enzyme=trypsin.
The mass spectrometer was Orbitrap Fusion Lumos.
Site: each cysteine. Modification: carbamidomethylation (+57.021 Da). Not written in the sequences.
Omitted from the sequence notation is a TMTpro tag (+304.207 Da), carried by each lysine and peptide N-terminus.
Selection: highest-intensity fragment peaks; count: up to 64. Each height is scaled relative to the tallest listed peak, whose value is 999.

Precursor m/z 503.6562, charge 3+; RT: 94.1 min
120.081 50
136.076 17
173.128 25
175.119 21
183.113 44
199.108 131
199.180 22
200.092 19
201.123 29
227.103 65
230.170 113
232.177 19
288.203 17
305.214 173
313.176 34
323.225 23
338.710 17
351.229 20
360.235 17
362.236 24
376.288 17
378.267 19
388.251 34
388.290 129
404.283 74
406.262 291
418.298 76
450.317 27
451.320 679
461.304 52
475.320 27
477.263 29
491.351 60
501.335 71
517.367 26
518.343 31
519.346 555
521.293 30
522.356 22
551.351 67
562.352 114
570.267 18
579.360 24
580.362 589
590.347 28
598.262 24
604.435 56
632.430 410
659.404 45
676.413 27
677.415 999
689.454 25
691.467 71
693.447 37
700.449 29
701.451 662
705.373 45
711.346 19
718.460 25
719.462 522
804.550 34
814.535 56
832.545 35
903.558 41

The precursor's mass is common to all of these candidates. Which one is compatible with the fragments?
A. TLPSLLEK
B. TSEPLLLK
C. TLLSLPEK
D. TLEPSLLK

Option: C; peptide: TLLSLPEK. Counting the matched b and y ions gives 5 for A, 2 for B, 8 for C and 3 for D.

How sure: 0.99
Interpreted peaks:
- int. LS-CO, 173.128
- int. LS-H2O, 183.113
- int. PE-CO, 199.108
- int. LS, 201.123
- int. PE, 227.103
- tag ion, 305.214
- a1, 378.267
- b1, 406.262
- y1, 451.320
- a2, 491.351
- b2-H2O, 501.335
- b2, 519.346
- y2-H2O, 562.352
- y2, 580.362
- a3, 604.435
- b3, 632.430
- y3-H2O, 659.404
- y3, 677.415
- a4, 691.467
- b4-H2O, 701.451
- b4, 719.462
- a5, 804.550
- b5-H2O, 814.535
- b5, 832.545